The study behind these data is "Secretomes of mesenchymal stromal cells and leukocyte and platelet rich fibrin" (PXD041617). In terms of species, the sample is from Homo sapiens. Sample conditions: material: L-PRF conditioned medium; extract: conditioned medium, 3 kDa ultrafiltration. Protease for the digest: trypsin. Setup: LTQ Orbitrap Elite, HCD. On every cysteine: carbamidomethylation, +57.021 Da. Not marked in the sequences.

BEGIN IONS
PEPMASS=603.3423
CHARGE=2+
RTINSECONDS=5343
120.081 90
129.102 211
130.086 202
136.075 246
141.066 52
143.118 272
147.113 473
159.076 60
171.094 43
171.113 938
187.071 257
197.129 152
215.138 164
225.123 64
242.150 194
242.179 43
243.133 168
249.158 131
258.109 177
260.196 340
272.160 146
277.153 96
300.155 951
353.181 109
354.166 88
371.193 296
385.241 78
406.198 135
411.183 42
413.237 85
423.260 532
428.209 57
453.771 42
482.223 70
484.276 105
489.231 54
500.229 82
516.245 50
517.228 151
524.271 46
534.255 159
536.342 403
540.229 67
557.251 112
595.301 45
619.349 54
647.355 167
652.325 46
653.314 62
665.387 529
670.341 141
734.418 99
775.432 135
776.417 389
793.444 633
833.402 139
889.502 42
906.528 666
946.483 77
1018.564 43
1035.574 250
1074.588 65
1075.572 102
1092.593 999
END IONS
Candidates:
  LGELQELYLK (very high, 99%)
Modifications: none; Elemental formula: C56H92N12O17; Theoretical neutral mass: 1204.6703 Da; Bond coverage: 9 of 9; Observed mass: 1204.670 Da; Peptide ends: one end was not made by the enzyme
Identified fragments: 1092.59 y9+; 300.16 b3+; 171.11 b2+; 906.53 y7+; 793.44 y6+; 423.26 y3+; 665.39 y5+; 147.11 y1+; 536.34 y4+; 776.42 y6-NH3+; 260.20 y2+; 371.19 int(ELQ); 143.12 a2+; 187.07 int(GE); 1035.57 y8+; 136.08 Y immonium; 129.10 y1-H2O+; 130.09 y1-NH3+; 242.15 int(LQ); 258.11 int(QE); 243.13 int(EL); 215.14 int(EL-CO); 534.26 int(QELY); 272.16 a3+; 670.34 b6+; 406.20 int(ELY); 775.43 y6-H2O+; 249.16 int(LY-CO); 353.18 int(ELQ-H2O); 484.28 int(LQEL); 1075.57 y9-NH3+; 277.15 int(LY); 413.24 b4+; 385.24 a4+; 946.48 b8+; 1074.59 y9-H2O+; 225.12 int(EL-H2O); 653.31 b6-NH3+; 159.08 int(GE-CO); 652.33 b6-H2O+; 524.27 b5-NH3+; 453.77 y7++; 889.50 y7-NH3+